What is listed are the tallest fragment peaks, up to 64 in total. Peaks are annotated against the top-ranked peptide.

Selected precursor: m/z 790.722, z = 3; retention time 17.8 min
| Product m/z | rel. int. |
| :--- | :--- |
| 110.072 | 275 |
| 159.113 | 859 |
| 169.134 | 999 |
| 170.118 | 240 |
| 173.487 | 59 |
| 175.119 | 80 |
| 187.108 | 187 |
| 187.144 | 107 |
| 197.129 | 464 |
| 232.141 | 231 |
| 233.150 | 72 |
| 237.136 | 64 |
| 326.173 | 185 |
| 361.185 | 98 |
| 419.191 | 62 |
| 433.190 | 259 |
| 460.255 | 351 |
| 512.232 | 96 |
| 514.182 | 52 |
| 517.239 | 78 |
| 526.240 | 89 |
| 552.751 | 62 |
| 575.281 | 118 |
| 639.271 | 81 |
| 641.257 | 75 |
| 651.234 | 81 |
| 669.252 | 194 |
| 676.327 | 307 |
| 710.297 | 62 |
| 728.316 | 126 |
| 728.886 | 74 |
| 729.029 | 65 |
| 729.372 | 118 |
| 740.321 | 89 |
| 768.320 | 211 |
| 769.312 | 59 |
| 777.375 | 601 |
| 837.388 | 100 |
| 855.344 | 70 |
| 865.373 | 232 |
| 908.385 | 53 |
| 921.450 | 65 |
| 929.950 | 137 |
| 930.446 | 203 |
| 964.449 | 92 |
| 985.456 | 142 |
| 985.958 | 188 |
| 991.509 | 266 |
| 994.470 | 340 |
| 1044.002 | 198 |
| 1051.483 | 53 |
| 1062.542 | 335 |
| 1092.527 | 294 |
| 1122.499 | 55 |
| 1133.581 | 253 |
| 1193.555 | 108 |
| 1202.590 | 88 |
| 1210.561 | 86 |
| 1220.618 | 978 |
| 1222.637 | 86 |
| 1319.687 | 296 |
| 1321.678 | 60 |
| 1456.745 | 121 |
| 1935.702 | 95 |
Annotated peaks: y1 175.119; y2 232.141; y3 361.185; y4 460.255; y5 575.281; y6 676.327; y7 777.375; y8 991.509; y9 1062.542; y10 1133.581; y11 1220.618; y12 1319.687; y13 1456.745; y13^2 728.886; y17^2 929.950; y18^2 994.470; y19^2 1044.002; y20^2 1092.527; b2 187.108; b10 1051.483; b10^2 526.240; y18-H2O^2 985.456; y18-NH3^2 985.958; b10-H2O^2 517.239; a2 159.113; int. VP-CO 169.134; int. VP 197.129; int. HV 237.136; int. PVE 326.173; imm. H 110.072; y17^2 M+1 930.446
Top candidate: SVPVEGESEHVSAAK(hib)TTDVEGR (confidence 0.90)
Molecular formula: C98H160N28O40; Calculated mass: 2369.1347 Da; Protein match: General vesicular transport factor p115 (Uso1, Q9Z1Z0); Location: 828-849; Neutral mass: 2369.144 Da; Residues whose order the peaks leave open: S1-V2, G6-E9

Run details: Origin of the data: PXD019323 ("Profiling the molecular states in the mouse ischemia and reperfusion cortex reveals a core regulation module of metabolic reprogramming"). Source species: Mus musculus. Digested with trypsin. Peptides were fragmented with HCD and the spectra were recorded on Q Exactive Plus.